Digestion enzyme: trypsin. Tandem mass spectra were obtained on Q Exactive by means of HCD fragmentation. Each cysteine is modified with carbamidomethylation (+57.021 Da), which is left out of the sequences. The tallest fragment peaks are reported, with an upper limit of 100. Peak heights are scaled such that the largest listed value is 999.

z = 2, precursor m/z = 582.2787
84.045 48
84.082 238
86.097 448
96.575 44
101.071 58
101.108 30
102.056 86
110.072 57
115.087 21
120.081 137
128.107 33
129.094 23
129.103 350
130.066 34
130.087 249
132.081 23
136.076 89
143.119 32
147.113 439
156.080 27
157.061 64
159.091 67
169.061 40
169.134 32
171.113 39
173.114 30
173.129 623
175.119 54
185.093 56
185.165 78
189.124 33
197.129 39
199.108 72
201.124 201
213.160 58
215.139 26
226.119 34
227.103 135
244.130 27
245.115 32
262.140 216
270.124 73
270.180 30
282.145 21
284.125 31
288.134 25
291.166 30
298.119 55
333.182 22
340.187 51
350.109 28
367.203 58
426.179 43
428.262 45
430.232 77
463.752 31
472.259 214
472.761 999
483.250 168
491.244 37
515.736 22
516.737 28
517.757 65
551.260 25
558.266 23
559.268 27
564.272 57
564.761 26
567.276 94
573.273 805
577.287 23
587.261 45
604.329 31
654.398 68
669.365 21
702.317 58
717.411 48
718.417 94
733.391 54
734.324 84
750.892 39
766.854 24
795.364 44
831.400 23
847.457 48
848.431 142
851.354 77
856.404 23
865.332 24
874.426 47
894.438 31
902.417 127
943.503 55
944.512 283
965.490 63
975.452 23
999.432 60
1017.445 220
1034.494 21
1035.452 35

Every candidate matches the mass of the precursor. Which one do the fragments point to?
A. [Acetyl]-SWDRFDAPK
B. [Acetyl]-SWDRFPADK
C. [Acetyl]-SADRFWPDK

Final answer: B, [Acetyl]-SWDRFPADK.

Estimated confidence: 90%
Fragment ions:
- K-NH3 immonium, 84.08
- K immonium, 101.11
- a1, 102.06
- F immonium, 120.08
- y1-H2O, 129.10
- y1-NH3, 130.09
- y1, 147.11
- W immonium, 159.09
- y2-H2O, 244.13
- y2-NH3, 245.12
- y2, 262.14
- internal PAD, 284.13
- a2, 288.13
- b2-H2O, 298.12
- y3, 333.18
- y6^2, 367.20
- y4, 430.23
- y8^2, 517.76
- precursor-H2O^2, 573.27
- y5, 577.29
- b4, 587.26
- y6, 733.39
- b5, 734.32
- y7-NH3, 831.40
- y7, 848.43
- a7, 874.43
- b7, 902.42
- b8-H2O, 999.43
- b8, 1017.45
- y8, 1034.49